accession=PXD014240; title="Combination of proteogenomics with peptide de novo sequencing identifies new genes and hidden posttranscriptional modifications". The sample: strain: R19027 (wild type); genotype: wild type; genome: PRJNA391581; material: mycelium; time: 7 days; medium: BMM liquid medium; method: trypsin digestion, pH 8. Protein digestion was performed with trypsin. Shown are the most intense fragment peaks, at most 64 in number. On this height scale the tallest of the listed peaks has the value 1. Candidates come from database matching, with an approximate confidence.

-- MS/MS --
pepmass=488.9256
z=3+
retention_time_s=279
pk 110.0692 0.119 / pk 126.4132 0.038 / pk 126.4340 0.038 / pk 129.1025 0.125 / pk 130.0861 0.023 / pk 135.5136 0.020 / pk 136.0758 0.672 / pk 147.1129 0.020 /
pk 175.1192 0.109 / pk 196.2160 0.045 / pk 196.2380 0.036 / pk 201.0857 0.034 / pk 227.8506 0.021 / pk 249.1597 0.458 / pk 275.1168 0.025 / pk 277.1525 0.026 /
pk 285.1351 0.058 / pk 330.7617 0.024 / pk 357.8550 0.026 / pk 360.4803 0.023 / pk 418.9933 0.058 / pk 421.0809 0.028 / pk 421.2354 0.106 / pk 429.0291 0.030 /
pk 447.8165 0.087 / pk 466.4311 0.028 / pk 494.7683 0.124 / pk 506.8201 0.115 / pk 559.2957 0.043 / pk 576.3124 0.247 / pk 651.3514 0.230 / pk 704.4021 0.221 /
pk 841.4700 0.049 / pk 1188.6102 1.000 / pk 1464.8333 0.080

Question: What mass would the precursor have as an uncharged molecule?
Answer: 1463.755 Da; that is (m/z − 1.00728) times 3.

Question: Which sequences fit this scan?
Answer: YLAEFHKGESKR (99%)

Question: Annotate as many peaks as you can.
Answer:
175.1192 y1
576.3124 y5
704.4021 y6
841.4700 y7
421.2354 y7^2
494.7683 y8^2
559.2957 y9^2
1188.6102 y10
651.3514 y11^2
277.1525 b2
249.1597 a2
201.0857 int. AE
285.1351 int. FH
110.0692 immonium H
136.0758 immonium Y

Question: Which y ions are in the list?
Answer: y1, y5, y6, y7, y8, y9, y10 and y11.

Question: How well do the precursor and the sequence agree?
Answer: Theoretical m/z = 488.9246, thus error = +1.9 ppm.

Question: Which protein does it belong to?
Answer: Kinesin light chain (SMACR_06355, A0A8S8ZHW1), residues 619 to 630; it is shared, with other genes numbering 1.

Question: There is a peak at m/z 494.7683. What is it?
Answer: The ion y8^2 gives the peak at m/z 494.7683; it corresponds to the last 8 residues (FHKGESKR), charge 2+.